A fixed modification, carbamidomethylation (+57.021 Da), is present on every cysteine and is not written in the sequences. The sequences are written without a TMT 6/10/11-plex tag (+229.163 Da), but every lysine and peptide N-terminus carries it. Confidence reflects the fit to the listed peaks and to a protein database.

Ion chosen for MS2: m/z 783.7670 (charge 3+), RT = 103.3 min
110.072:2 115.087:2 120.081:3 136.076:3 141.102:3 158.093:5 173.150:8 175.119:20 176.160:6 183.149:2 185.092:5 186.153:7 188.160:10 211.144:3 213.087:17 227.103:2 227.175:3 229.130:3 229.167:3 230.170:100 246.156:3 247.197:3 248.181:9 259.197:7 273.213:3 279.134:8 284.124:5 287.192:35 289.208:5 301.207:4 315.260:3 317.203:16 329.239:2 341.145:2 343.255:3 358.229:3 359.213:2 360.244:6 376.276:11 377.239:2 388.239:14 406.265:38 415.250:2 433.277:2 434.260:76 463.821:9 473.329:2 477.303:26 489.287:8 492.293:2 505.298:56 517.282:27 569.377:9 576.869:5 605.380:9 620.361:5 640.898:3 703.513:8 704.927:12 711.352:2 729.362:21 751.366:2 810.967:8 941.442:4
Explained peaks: 175.119 (y1 +R), 246.156 (y2 +A), 569.377 (y5 +PLL), 463.821 (y6^2 +K), 576.869 (y8^2 +PE), 605.380 (y9^2 +G), 640.898 (y10^2 +A), 704.927 (y12^2 +AG), 810.967 (y14^2 +PD), 317.203 (b1 +S), 388.239 (b2 +A), 517.282 (b3 +E), 729.362 (b5 +PD), 941.442 (b7 +PD), 158.093 (y1-17), 229.130 (y2-17), 711.352 (b5-18), 289.208 (a1), 360.244 (a2), 489.287 (a3), 284.124 (internal PDA), 341.145 (internal PDAG), 230.170 (cleaved tag)
Match: SAEPDPDAGAGPEKPLLAR
Probability correct: 99%
Lower-ranked matches: nothing close
Modifications: only the fixed ones; Precursor mass error: +2.1 ppm; Intensity explained: 43%; Backbone bonds with an ion: 12 of 18; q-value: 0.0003; Source protein: Methionine synthase reductase (EMIHUDRAFT_467493, R1F7T8); Residues the ladder does not order: P4-D5, P6-D7, A8-G9, P12-E13, P15-L17

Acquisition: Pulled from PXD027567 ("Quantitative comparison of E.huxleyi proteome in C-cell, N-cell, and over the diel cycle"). The sample was sourced from Emiliania huxleyi. The protease used was trypsin. MS/MS on Q Exactive HF, fragmentation by HCD.